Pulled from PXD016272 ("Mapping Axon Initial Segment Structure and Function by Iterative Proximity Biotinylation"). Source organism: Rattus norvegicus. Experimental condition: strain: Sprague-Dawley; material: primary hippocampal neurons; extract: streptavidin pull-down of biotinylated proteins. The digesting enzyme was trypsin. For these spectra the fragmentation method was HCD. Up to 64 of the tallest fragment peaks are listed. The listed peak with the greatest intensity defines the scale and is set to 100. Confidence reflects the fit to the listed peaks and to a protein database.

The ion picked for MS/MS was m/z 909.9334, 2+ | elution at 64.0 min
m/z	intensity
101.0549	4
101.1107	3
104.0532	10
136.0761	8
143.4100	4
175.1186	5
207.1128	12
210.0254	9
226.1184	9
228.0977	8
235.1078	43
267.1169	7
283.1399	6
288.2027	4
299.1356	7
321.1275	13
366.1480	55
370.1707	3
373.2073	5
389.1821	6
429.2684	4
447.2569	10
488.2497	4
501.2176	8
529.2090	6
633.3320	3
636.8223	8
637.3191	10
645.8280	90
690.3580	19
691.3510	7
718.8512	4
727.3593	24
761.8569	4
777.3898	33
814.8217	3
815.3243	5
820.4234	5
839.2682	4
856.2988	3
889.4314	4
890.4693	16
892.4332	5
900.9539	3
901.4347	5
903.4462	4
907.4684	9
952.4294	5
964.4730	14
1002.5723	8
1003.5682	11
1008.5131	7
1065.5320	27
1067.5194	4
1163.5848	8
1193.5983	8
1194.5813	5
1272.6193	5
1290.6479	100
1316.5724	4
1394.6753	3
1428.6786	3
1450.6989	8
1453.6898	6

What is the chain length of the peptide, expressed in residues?
16 residues in total.

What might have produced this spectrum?
- SFMYPQGTSSSQMVLR [very strong, 99%]

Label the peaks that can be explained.
  175.1186 y1
  288.2027 y2
  907.4684 y8
  1008.5131 y9
  1065.5320 y10
  1193.5983 y11
  1290.6479 y12
  645.8280 y12++
  727.3593 y13++
  235.1078 b2
  366.1480 b3
  529.2090 b4
  636.8223 y12-H2O++
  637.3191 y12-NH3++
  718.8512 y13-NH3++
  207.1128 a2
  501.2176 a4
  226.1184 internal-PQ
  283.1399 internal-PQG
  389.1821 internal-YPQ
  104.0532 immonium M
  136.0761 immonium Y